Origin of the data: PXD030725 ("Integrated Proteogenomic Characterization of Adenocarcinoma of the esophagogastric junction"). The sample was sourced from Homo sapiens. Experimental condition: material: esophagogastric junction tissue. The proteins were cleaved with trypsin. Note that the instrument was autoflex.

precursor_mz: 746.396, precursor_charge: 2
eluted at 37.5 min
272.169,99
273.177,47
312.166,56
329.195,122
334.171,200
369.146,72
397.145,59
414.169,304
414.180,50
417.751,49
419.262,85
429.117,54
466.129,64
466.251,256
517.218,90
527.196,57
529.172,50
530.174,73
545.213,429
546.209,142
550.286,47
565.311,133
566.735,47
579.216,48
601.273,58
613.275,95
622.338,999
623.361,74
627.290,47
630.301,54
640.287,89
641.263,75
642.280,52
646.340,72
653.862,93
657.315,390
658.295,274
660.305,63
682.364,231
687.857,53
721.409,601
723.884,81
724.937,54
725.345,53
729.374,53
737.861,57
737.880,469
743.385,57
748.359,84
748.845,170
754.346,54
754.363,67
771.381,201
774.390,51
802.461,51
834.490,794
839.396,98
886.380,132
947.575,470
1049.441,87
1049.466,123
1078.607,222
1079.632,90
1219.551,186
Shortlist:
1. [Carbamidomethyl]-AGNNMLLVGVHGPR: uncertain, 50%
Measured neutral mass: 1490.777 Da
Marked peaks:
y6: 622.338
y8: 834.490
y7: 721.409
y9: 947.575
p-17(2+): 737.880
b5: 545.213
b4: 414.169
b6: 658.295
y4: 466.251
y13(2+): 682.364
y10: 1078.607
b7: 771.381
y5: 565.311
y3: 329.195
y2: 272.169
y12(2+): 653.862
a5: 517.218
b6-18: 640.287
b6-17: 641.263
b7-17: 754.363
b4-17: 397.145
b5-18: 527.196
a7: 743.385
y3-17: 312.166
a6: 630.301
y8(2+): 417.751